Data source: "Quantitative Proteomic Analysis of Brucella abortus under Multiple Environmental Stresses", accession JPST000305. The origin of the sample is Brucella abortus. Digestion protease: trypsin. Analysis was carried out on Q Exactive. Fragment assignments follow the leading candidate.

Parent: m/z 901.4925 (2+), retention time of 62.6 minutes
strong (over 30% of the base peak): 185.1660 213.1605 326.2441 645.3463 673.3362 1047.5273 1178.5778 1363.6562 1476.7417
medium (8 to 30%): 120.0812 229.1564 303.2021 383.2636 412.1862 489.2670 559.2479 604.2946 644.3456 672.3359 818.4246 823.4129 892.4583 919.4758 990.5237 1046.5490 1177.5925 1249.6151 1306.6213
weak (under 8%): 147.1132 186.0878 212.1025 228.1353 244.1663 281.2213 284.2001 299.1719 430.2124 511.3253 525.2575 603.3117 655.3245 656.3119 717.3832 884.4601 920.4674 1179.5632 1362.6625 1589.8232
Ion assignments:
147.1132	y(1) +K
303.2021	y(3) +GV
489.2670	y(5) +AD
604.2946	y(6) +N(+0.98)
717.3832	y(7) +L
818.4246	y(8) +T
919.4758	y(9) +T
990.5237	y(10) +A
1047.5273	y(11) +G
1178.5778	y(12) +M
1249.6151	y(13) +A
1306.6213	y(14) +G
1363.6562	y(15) +G
1476.7417	y(16) +L
1589.8232	y(17) +I
213.1605	b(2) +LV
326.2441	b(3) +I
229.1564	y(2)-17
185.1660	a(2)
186.0878	int. GGA
228.1353	int. LGG
284.2001	int. ILG
299.1719	int. LGGA
383.2636	int. VILG
Possible identities:
#1 LVILGGAMGATTLN(+0.98)ADGVK 0.98
Calculated mass: 1800.9655 Da; Precursor mass error: +2.7 ppm; Intensity explained: 64%; Species: Brucella abortus; Neutral mass: 1800.970 Da; Order not shown by the fragments: L1-V2, A15-D16, G17-V18